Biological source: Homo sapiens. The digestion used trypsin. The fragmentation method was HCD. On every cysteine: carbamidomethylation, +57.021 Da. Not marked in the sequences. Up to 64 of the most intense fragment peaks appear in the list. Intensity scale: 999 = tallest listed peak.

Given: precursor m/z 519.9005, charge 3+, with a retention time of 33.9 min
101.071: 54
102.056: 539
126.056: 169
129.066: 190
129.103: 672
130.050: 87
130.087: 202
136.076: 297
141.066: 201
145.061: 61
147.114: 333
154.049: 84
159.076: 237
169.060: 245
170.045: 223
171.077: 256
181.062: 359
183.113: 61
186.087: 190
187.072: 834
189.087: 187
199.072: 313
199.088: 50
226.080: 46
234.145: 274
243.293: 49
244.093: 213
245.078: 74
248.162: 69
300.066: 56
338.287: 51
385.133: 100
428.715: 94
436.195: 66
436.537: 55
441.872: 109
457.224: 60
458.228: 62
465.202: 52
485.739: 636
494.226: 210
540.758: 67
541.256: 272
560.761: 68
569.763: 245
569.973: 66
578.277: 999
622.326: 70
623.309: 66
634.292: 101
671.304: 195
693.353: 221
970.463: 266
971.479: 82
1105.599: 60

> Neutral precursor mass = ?
(m/z − 1.00728) × 3 = 1556.680 Da.

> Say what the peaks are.
- 147.114: y(1)
- 234.145: y(2)
- 494.226: y(4)
- 622.326: y(5)
- 693.353: y(6)
- 428.715: y(7)^2
- 457.224: y(8)^2
- 970.463: y(9)
- 485.739: y(9)^2
- 578.277: y(11)^2
- 671.304: y(13)^2
- 129.103: y(1)-18
- 130.087: y(1)-17
- 540.758: y(10)-18^2
- 541.256: y(10)-17^2
- 569.763: y(11)-17^2
- 634.292: y(12)-17^2
- 199.072: b(2)-18
- 385.133: b(4)-18
- 102.056: a(1)
- 189.087: a(2)
- 145.061: SG internal
- 159.076: GE-28 internal
- 169.060: GE-18 internal
- 186.087: GQ internal
- 187.072: GE internal
- 244.093: GEG internal
- 101.071: immonium Q
- 136.076: immonium Y

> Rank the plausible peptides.
ESGEGQGGYAKEMSK (0.99)

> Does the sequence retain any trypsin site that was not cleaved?
1, namely after K11.

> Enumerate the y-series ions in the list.
y1, y2, y4, y5, y6, y7, y8, y9, y11 and y13.